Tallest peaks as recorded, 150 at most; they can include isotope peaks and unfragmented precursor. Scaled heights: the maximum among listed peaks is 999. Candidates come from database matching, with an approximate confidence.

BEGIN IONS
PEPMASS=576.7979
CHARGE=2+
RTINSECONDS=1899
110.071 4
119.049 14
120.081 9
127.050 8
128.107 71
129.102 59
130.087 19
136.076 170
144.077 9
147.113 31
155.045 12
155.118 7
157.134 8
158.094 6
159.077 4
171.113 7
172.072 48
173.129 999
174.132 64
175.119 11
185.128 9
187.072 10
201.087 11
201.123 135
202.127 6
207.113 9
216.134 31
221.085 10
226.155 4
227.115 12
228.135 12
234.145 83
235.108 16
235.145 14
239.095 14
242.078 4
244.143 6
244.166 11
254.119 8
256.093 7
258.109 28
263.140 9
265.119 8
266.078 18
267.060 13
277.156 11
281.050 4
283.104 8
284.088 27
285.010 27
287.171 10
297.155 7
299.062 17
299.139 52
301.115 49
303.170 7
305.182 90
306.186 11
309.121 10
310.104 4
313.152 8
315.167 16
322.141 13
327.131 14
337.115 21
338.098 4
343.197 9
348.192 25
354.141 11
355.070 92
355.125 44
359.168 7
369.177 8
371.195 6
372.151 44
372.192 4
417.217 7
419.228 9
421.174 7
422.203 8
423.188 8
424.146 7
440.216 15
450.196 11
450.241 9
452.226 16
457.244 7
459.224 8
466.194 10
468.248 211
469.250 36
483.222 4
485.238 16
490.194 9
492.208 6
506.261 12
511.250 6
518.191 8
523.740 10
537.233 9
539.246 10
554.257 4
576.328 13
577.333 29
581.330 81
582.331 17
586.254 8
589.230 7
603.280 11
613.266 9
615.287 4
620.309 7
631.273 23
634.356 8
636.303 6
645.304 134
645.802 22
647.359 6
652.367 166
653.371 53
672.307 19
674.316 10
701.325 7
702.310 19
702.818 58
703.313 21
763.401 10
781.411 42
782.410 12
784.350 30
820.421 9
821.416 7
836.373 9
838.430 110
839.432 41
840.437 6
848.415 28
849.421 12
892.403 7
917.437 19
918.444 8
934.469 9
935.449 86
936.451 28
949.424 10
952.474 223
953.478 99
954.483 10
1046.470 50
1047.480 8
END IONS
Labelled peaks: y1 +K = 147.113; y2 +S = 234.145; y3 +A = 305.182; y4 +Y = 468.248; y5 +I = 581.330; y6 +A = 652.367; y7 +E = 781.411; y8 +G = 838.430; y9 +N = 952.474; b2 +SI = 201.123; b3 +N = 315.167; b4 +G = 372.192; b8 = 848.415; y1-H2O = 129.102; y1-NH3 = 130.087; y2-H2O = 216.134; y6-H2O = 634.356; y7-H2O = 763.401; y8-H2O = 820.421; y9-H2O = 934.469; y9-NH3 = 935.449; b3-H2O = 297.155; b5-H2O = 483.222; b6-H2O = 554.257; a2 = 173.129; a3 = 287.171; int. NG-CO = 144.077; int. AI-CO = 157.134; int. AS = 159.077; int. NG = 172.072; int. AI = 185.128; int. GE = 187.072; int. EA = 201.087; int. YA-CO = 207.113; int. IN = 228.135; int. YA = 235.108; int. GEA = 258.109; int. IY = 277.156; int. NGE-H2O = 283.104; int. NGE = 301.115; int. YAS = 322.141; int. AIY = 348.192; int. GEAI = 371.195; int. NGEA = 372.151; int. AIYA = 419.228; imm. Y = 136.076; a2 isotope = 174.132; b2 isotope = 202.127; y3 isotope = 306.186; y4 isotope = 469.250; y5 isotope = 582.331; y6 isotope = 653.371; y7 isotope = 782.410; y8 isotope = 839.432; y8 2nd isotope = 840.437; b8 isotope = 849.421; y9-NH3 isotope = 936.451; y9 isotope = 953.478; y9 2nd isotope = 954.483
Leading candidate: SINGEAIYASK [0.99]
Formula: C50H81N13O18
Monoisotopic mass: 1151.5823 Da
Precursor mass error: -0.9 ppm
Bonds covered: 9 of 10
From protein: Tissue alpha-L-fucosidase (FUCA1, P04066)
Taxon: Homo sapiens
Order not fixed by the main ion series: S1-I2

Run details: The sample under study is from Homo sapiens. Fragmentation was carried out by HCD.